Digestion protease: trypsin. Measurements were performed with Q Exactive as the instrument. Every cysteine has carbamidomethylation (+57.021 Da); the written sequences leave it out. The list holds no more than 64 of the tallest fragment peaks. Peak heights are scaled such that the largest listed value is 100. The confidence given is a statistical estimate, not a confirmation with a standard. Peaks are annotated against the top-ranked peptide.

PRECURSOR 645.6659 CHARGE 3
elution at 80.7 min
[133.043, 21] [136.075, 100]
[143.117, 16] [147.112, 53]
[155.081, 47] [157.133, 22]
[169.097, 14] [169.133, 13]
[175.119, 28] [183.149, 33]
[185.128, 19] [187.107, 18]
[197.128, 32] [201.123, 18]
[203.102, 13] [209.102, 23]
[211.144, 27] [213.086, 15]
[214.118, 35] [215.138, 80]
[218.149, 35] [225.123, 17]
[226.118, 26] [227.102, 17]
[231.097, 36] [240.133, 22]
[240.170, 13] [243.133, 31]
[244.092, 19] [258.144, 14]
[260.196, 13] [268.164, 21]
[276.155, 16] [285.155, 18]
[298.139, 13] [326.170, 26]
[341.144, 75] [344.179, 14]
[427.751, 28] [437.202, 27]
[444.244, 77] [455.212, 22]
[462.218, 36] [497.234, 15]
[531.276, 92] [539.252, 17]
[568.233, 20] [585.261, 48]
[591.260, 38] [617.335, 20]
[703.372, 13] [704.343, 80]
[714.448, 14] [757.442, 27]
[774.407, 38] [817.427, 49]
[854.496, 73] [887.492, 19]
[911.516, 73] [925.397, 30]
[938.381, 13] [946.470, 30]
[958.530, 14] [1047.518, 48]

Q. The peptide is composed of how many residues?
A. It contains 20 residues.

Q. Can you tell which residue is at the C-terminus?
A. Lysine [K].

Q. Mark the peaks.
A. y1+ (147.112) | y2-NH3+ (201.123) | b2+ (214.118) | y2+ (218.149) | PGA internal (226.118) | AGD internal (244.092) | GPL internal (268.164) | b3+ (285.155) | PEA internal (298.139) | DQP internal (341.144) | y8++ (427.751) | y4+ (444.244) | PGADVG internal (497.234) | y5+ (531.276) | b6-NH3+ (568.233) | b6+ (585.261) | y7+ (757.442) | y8+ (854.496) | y9+ (911.516) | b10+ (925.397)

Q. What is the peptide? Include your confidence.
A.
* VNAGDQPGADVGPLISPEAK - 99%
Apparently also in the isolation window: ELTEILEGEEK, charge 2, m/z 645.32; its peaks: b2+ (243.133) | y2+ (276.155) | b3+ (344.179) | y4+ (462.218) | y5+ (591.260) | y6+ (704.343) | y7+ (817.427) | y8+ (946.470) | y9+ (1047.518)